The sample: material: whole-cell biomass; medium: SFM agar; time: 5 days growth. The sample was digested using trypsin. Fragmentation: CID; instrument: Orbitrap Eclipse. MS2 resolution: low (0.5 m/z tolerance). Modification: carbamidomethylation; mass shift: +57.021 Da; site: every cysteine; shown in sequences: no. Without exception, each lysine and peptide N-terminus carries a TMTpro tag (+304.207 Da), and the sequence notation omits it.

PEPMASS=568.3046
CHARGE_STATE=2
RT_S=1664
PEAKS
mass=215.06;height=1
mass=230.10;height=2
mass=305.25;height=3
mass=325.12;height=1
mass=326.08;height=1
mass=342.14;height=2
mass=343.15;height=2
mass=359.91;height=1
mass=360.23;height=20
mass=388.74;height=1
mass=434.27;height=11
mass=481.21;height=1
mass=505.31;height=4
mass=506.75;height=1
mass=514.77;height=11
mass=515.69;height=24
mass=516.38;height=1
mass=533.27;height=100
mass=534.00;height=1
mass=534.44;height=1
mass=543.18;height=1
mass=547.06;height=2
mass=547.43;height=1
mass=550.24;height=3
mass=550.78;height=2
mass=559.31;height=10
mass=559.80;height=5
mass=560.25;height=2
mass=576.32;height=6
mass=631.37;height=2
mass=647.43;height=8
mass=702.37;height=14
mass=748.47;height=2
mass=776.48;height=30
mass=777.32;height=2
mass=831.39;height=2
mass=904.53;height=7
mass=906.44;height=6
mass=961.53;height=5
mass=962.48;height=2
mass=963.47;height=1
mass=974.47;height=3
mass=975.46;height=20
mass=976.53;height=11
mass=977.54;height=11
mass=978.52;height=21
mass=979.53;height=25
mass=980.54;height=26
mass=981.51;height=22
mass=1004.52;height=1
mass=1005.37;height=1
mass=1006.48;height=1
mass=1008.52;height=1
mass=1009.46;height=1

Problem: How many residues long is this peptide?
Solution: It contains 8 residues.

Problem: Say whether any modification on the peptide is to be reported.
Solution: None.

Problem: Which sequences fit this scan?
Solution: EAAAEQGR, probability 0.99

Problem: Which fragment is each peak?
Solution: 343.15 = y3-17, 360.23 = y3, 434.27 = b1, 505.31 = b2, 559.31 = prec-18^2+, 576.32 = b3, 631.37 = y6, 647.43 = b4, 702.37 = y7, 776.48 = b5, 777.32 = b5 isotope, 904.53 = b6, 961.53 = b7, 962.48 = b7 isotope

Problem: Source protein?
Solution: Hydride transferase 1 (KY5_1235, A0A291Q409), residues 223 to 230.

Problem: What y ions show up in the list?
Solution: y3, y6 and y7.

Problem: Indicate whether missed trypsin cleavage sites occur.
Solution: Missed cleavages: none.